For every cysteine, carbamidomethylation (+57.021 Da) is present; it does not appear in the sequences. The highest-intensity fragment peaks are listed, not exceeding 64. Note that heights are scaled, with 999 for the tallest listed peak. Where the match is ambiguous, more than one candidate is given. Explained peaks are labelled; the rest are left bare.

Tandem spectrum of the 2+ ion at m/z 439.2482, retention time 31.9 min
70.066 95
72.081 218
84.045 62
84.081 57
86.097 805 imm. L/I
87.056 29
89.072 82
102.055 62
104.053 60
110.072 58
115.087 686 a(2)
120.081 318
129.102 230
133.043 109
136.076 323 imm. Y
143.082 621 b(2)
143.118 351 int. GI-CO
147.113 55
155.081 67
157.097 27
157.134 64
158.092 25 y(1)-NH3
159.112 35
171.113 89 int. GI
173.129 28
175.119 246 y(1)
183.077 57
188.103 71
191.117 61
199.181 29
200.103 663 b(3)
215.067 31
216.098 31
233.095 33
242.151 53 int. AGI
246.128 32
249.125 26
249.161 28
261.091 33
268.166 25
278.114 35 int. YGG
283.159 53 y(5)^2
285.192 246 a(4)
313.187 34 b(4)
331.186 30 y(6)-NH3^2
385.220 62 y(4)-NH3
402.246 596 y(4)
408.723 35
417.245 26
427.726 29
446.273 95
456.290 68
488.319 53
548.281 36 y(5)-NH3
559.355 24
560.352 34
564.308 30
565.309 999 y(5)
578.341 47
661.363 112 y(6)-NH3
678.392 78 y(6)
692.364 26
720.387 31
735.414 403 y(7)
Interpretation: AAGIYGGLR (99%)
Formula: C39H64N12O11
Calculated mass: 876.4818 Da
Share of listed intensity explained: 71%
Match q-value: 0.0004
Order not shown by the fragments: G6-L8

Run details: Conditions of this sample: organism: Frankia alni; strain: ACN14a. enzyme=trypsin. Instrument of acquisition: Q Exactive HF.